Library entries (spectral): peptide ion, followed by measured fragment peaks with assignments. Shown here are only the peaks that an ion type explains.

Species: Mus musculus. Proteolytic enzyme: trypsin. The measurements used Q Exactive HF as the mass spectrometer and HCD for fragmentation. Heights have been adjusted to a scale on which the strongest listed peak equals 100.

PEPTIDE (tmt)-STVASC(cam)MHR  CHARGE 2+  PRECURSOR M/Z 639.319
133.043	11	imm(C(cam))
158.092	26	y1-NH3
175.119	100	y1
230.170	72	tag ion
269.106	12	internal MH
289.207	14	a1
295.151	27	y2-NH3
312.178	11	y2
317.202	18	b1
390.254	8	a2
418.249	24	b2
426.191	9	y3-NH3
443.219	9	y3
489.324	12	a3
517.319	27	b3
588.355	33	b4
657.377	12	b5-H2O
673.254	8	y5-NH3
675.388	25	b5
690.282	8	y5
761.318	12	y6
807.424	27	a6
817.408	12	b6-H2O
835.419	36	b6
860.387	10	y7
961.435	12	y8
966.461	13	b7
Assignment confidence: 99%

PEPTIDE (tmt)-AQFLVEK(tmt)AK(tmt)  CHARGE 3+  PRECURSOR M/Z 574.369
120.081	13	imm(F)
230.170	100	tag ion
273.212	18	a1
301.207	16	b1
376.275	21	y1
389.218	3	internal QFL
401.270	7	a2
429.266	25	b2
447.313	13	y2
548.339	6	a3
576.334	17	b3
689.419	15	b4
788.486	6	b5
917.529	7	b6
933.612	3	y4
1032.682	4	y5
Assignment confidence: 99%

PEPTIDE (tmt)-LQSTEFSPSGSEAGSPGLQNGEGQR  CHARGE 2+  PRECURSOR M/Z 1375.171
158.092	5	y1-NH3
175.119	23	y1
230.171	100	tag ion
315.259	34	a1
343.254	44	b1
360.199	26	y3
396.224	10	internal PGLQ
443.318	8	a2
471.313	42	b2
530.350	9	a3
546.264	11	y5
558.346	19	b3
631.397	10	a4
641.383	6	b4-H2O
643.281	5	y6-NH3
659.393	18	b4
660.307	4	y6
760.440	17	a5
788.436	47	b5
907.509	10	a6
935.506	20	b6
994.542	4	a7
1022.536	18	b7
1038.498	7	y10-NH3
1055.524	17	y10
1199.573	4	y12
1270.609	7	y13
1727.794	10	y18
1728.798	18	y18 isotope
1961.893	3	y20
Assignment confidence: 99%

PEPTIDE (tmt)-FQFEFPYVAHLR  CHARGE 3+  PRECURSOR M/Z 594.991
120.081	100	imm(F)
136.076	7	imm(Y)
175.119	16	y1
181.109	3	internal AH-CO
209.103	12	internal AH
223.155	4	internal HL-CO
230.170	15	tag ion
233.129	19	internal PY-CO
251.150	8	internal HL
261.123	12	internal PY
271.177	3	y2-NH3
288.203	5	y2
308.172	8	internal VAH
322.187	5	internal AHL
349.243	6	a1
360.192	5	internal PYV
377.238	20	b1
408.235	8	y3-NH3
425.262	7	y3
431.229	3	internal PYVA
477.302	8	a2
479.273	4	y4-NH3
496.299	16	y4
505.297	51	b2
568.288	4	internal PYVAH
578.341	3	y5-NH3
624.371	14	a3
652.366	24	b3
753.414	14	a4
758.431	17	y6
781.409	32	b4
855.484	20	y7
900.482	3	a5
928.477	6	b5
Assignment confidence: 99%

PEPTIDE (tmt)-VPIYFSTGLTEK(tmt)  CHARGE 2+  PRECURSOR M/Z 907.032
120.081	3	imm(F)
136.076	3	imm(Y)
230.170	100	tag ion
301.243	28	a1
329.238	30	b1
376.275	18	y1
505.318	4	y2
539.374	3	b3
606.366	5	y3
702.438	4	b4
877.520	4	y6
964.550	9	y7
1274.684	3	y9
Assignment confidence: 99%